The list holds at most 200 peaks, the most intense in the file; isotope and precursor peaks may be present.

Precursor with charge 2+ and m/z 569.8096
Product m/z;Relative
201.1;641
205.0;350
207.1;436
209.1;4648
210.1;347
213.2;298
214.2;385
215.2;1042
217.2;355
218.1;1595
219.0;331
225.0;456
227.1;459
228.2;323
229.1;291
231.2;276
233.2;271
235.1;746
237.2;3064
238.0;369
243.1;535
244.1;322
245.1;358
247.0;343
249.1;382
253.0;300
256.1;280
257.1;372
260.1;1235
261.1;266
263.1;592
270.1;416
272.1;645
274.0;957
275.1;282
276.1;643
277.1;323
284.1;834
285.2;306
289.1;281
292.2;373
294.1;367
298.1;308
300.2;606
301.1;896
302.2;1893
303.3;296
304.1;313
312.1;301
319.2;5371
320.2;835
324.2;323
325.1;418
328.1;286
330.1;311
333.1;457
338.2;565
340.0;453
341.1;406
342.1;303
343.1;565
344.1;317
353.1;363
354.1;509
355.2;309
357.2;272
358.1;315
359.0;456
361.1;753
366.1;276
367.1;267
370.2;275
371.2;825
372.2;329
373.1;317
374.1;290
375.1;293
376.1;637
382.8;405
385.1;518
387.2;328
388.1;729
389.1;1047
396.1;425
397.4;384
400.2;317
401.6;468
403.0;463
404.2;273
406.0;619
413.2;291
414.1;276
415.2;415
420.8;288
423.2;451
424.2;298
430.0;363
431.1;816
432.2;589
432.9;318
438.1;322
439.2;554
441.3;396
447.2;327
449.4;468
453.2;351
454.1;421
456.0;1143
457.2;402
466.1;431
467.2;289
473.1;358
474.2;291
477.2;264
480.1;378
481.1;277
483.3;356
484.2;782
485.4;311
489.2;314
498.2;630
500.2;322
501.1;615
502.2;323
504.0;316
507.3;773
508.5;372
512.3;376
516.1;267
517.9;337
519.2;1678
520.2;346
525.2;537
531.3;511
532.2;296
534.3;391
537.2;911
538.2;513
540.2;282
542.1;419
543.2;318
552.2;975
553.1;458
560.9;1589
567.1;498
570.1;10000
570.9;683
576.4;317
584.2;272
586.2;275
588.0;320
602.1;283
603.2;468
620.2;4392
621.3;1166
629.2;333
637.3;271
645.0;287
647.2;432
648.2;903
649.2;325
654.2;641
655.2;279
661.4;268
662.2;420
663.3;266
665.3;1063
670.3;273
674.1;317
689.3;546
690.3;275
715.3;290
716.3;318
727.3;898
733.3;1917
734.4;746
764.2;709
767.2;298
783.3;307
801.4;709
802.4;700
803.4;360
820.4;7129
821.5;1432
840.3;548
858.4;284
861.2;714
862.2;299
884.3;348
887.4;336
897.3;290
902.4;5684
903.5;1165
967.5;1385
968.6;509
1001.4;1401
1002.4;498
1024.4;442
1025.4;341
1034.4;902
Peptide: NGFSITSLTAK - confident, 99%
Modified residues: none
Chemical formula: C50H83N13O17
Calculated monoisotopic mass: 1137.6030 Da
Share of listed intensity explained: 25%
Organism: Bacillus subtilis
Order not shown by the fragments: N1-G2, I5-T6, S7-L8, A10-K11
Ion assignments: [(218.1, "y2"), (260.1, "y5++"), (301.1, "b3-H2O"), (319.2, "y3"), (388.1, "b4-H2O"), (389.1, "b4-NH3"), (406.0, "b4"), (484.2, "y9++"), (501.1, "b5-H2O"), (519.2, "y5 or b5"), (560.9, "prec-H2O++"), (620.2, "y6 or b6"), (689.3, "b7-H2O"), (733.3, "y7"), (734.4, "y7 isotope"), (820.4, "y8"), (821.5, "y8 isotope"), (967.5, "y9"), (968.6, "y9 isotope")]

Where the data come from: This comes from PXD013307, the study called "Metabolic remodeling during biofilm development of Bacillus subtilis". Source organism: Bacillus subtilis subsp. subtilis NCIB 3610 = ATCC 6051 = DSM 10. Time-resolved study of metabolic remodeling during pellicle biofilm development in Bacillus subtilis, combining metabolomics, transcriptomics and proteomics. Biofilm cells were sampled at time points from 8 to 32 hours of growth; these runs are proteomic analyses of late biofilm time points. Sample details: strain: NCIB 3610; material: pellicle biofilm cells; time: 32 h. Enzyme: trypsin. MS/MS fragmentation: HCD. The fragment scans are low resolution (about ±0.5 m/z).